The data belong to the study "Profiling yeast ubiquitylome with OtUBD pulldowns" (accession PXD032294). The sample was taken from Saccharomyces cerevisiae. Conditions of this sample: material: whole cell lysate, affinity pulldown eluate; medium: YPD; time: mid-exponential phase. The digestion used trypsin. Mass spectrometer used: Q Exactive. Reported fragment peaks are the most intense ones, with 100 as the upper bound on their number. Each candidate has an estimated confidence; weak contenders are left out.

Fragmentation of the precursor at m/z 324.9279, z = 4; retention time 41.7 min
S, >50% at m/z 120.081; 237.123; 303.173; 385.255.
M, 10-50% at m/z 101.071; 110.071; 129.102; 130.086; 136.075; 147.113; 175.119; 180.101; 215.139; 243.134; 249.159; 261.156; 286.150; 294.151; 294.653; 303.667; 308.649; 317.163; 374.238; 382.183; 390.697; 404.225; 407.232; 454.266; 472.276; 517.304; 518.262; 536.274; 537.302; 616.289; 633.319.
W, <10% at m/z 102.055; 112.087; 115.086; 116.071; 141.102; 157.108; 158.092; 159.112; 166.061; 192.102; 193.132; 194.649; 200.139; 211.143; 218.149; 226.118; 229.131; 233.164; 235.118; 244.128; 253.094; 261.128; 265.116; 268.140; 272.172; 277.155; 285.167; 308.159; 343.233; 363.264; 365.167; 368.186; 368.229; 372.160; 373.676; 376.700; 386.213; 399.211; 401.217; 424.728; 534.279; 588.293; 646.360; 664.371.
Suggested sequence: QRNPHFLTQR
How sure: very strong
Lower-ranked matches: none
Calculated monoisotopic mass: 1295.6847 Da
Mass error: -1.7 ppm
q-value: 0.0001
Taxon: Saccharomyces cerevisiae
Precursor neutral mass: 1295.682 Da
Residues the ladder does not order: Q1-R2
Labelled peaks:
y1 +R: 175.119
y2 +Q: 303.173
y3 +T: 404.225
y4 +L: 517.304
y5 +F: 664.371
y6(2+) +H: 401.217
b2 +QR: 285.167
b3 +N: 399.211
b5 +PH: 633.319
b5(2+): 317.163
b6(2+) +F: 390.697
y1-H2O: 157.108
y1-NH3: 158.092
y2-NH3: 286.150
y3-H2O: 386.213
y5-H2O: 646.360
b2-NH3: 268.140
b3-NH3: 382.183
b5-NH3: 616.289
b5-H2O(2+): 308.159
b5-NH3(2+): 308.649
a1: 101.071
imm H: 110.071
imm R-NH3: 112.087
imm F: 120.081